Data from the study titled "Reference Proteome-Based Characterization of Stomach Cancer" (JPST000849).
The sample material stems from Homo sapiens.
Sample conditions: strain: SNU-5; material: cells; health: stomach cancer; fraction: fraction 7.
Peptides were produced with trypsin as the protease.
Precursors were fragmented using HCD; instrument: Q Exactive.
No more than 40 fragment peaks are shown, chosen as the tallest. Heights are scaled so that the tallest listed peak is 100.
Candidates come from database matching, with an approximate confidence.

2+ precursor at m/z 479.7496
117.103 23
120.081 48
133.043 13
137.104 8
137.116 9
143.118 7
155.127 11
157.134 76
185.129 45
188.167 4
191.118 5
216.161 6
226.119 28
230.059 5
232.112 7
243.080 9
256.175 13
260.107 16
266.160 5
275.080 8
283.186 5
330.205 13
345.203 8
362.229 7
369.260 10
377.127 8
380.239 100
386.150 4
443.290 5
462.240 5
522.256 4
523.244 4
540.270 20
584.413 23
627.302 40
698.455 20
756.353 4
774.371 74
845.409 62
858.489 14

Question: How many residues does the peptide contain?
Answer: It has 8 residues.

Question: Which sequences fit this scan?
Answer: IAFSC(cam)PQK(+8), 99%

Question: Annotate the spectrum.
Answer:
  155.13 y1
  283.19 y2
  380.24 y3
  540.27 y4
  627.30 y5
  774.37 y6
  845.41 y7
  185.13 b2
  137.12 y1-H2O
  266.16 y2-NH3
  362.23 y3-H2O
  522.26 y4-H2O
  523.24 y4-NH3
  157.13 a2
  226.12 internal PQ
  386.15 internal C(cam)PQ
  120.08 immonium F
  133.04 immonium C(cam)

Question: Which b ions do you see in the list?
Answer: b2.

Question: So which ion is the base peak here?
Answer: The peak at m/z 380.239 belongs to y3, i.e. the last 3 residues (PQK), charge 1+.